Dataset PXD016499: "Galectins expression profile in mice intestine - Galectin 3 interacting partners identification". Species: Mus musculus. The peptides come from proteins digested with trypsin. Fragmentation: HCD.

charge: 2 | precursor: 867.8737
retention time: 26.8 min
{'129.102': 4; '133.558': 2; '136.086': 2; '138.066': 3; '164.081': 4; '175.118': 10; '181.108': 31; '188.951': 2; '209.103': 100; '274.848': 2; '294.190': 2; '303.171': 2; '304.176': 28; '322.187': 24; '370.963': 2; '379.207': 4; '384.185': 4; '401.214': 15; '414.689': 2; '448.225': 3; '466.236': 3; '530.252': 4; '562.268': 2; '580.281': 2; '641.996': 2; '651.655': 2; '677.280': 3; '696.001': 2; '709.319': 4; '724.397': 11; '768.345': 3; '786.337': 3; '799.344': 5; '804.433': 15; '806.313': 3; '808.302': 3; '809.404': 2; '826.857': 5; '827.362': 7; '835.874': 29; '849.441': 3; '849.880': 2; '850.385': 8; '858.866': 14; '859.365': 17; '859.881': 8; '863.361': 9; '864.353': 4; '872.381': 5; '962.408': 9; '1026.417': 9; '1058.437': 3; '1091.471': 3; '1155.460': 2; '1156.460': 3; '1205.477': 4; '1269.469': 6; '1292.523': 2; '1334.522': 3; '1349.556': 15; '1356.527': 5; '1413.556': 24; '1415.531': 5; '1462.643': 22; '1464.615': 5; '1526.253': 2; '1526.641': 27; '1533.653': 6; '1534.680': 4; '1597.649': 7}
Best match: HAIGSNEYGEM[Oxidation]EPER [99%]
Chemical formula: C71H107N21O28S
Mass error: +0.8 ppm
Intensity explained: 75%
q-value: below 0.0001
From protein: [Pyruvate dehydrogenase [acetyl-transferring]]-phosphatase 2, mitochondrial (Pdp2, Q504M2)
Residues whose order the peaks leave open: G9-E10, P13-E14
Explained peaks: y1 = 175.118, a2 = 181.108, b2 = 209.103, a3 = 294.190, b3-H2O = 304.176, b3 = 322.187, b4 = 379.207, y3-NH3 = 384.185, y3 = 401.214, b5-H2O = 448.225, b5 = 466.236, y4 = 530.252, b6-H2O = 562.268, b6 = 580.281, y5 = 677.280, b7 = 709.319, y14^2 = 799.344, precursor-CH4SO^2 = 835.874, precursor-H2O^2 = 858.866, precursor-NH3^2 = 859.365, y7 = 863.361, b8 = 872.381, y8 = 1026.417, b10 = 1058.437, y9 = 1155.460, y9 M+1 = 1156.460, b11 = 1205.477, b12 = 1334.522, y12-CH4SO = 1349.556, y11 = 1356.527, y12 = 1413.556, y13-CH4SO = 1462.643, y13 = 1526.641, y14 = 1597.649